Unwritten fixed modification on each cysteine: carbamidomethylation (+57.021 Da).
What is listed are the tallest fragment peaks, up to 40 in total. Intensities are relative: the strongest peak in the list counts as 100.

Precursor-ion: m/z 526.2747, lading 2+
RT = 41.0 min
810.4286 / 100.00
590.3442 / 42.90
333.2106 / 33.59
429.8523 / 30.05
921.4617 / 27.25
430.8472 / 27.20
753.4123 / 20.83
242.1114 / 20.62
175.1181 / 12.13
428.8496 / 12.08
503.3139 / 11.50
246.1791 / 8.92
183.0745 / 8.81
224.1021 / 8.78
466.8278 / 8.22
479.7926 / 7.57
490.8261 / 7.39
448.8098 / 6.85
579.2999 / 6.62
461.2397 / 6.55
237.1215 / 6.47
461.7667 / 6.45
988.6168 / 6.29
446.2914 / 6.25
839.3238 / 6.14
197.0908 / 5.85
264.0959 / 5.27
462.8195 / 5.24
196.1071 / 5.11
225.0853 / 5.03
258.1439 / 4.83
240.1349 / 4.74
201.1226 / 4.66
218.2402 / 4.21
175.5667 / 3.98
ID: [Acetyl]-AQGYSGLSVK
ID confidence: 99%
Next best: none
Mods: acetylation on the N-terminus
Theoretical neutral mass: 1050.5346 Da
Precursor mass error: +0.3 ppm
Fragment ions: internal LS = 201.1226, b2-18 = 224.1021, b2-17 = 225.0853, b2 = 242.1114, y2 = 246.1791, internal SGL = 258.1439, y3 = 333.2106, y4 = 446.2914, y5 = 503.3139, y6 = 590.3442, y7 = 753.4123, y8 = 810.4286, y9-17 = 921.4617

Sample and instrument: The sample was taken from Homo sapiens. Sample details: material: monocyte culture supernatant (secretome); method: SDS-PAGE in-gel digest, nanoLC-MS/MS Q Exactive HCD, label-free. Enzymatic digestion was performed using trypsin. Frag. method: HCD.